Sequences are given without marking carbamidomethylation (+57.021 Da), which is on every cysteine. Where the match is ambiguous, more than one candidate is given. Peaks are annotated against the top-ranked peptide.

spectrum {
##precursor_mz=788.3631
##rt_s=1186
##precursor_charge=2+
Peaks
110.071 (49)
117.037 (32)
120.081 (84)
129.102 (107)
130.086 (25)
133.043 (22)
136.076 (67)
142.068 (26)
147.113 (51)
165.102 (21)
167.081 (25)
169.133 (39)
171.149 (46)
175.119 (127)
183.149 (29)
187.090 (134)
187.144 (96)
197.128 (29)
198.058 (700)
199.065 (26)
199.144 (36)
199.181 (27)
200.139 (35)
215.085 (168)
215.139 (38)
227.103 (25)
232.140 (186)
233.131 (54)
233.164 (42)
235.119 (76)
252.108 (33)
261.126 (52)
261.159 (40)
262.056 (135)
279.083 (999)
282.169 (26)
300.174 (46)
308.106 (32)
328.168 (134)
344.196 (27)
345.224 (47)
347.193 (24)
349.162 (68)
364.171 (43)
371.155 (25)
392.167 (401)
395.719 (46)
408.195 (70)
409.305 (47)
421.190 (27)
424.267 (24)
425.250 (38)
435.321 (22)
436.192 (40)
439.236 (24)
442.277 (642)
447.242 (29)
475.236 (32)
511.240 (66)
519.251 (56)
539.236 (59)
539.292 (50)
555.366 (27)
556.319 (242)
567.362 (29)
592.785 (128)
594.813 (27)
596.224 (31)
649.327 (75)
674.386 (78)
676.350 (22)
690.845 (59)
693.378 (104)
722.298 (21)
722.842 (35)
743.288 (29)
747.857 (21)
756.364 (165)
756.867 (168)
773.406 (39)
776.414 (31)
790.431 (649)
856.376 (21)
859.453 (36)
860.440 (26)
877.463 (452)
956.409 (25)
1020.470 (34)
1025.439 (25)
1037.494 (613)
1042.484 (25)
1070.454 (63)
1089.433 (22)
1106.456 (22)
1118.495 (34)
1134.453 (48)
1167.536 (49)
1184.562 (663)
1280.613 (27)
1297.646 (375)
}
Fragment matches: 175.119 = y1, 232.140 = y2, 345.224 = y3, 442.277 = y4, 556.319 = y5, 693.378 = y6, 347.193 = y6++, 790.431 = y7, 395.719 = y7++, 877.463 = y8, 439.236 = y8++, 1037.494 = y9, 519.251 = y9++, 1184.562 = y10, 592.785 = y10++, 1297.646 = y11, 649.327 = y11++, 722.842 = y12++, 279.083 = b2, 392.167 = b3, 539.236 = b4, 1134.453 = b9, 424.267 = y4-H2O, 425.250 = y4-NH3, 539.292 = y5-NH3, 676.350 = y6-NH3, 773.406 = y7-NH3, 859.453 = y8-H2O, 860.440 = y8-NH3, 1020.470 = y9-NH3, 1167.536 = y10-NH3, 1280.613 = y11-NH3, 690.845 = y12-CH4SO++, 215.085 = b2-CH4SO, 328.168 = b3-CH4SO, 475.236 = b4-CH4SO, 722.298 = b6-CH4SO, 956.409 = b8-CH4SO, 1070.454 = b9-CH4SO, 364.171 = a3, 511.240 = a4, 1106.456 = a9, 756.364 = parent-CH4SO++, 233.131 = int M(ox)I-CO, 233.164 = int IF-CO, 235.119 = int PH, 252.108 = int HN, 261.126 = int M(ox)I, 261.159 = int IF, 308.106 = int FC, 349.162 = int PHN, 408.195 = int M(ox)IF, 421.190 = int IFC, 436.192 = int SPHN, 110.071 = imm(H), 120.081 = imm(F), 133.043 = imm(C(cam)), 756.867 = parent-CH4SO++ 13C
Proposed peptides:
1) MM(ox)IFCSPHNPIGR, 0.95
Theoretical neutral mass: 1574.7156 Da; Precursor mass error: -2.5 ppm; Share of listed intensity explained: 77%; Protein's organism: Acetivibrio thermocellus; Precursor neutral mass: 1574.712 Da; Residues whose order the peaks leave open: none

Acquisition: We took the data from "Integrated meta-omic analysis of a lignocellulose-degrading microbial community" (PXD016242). Experimental condition: organism: SEM1b microbial consortium (Ruminiclostridium thermocellum, Coprothermobacter proteolyticus, Methanothermobacter thermautotrophicus and others); material: cells from culture; medium: spruce cellulose medium; time: 13 h. Protease for the digest: trypsin. The peptide ions were fragmented by HCD; the mass spectrometer was Q Exactive.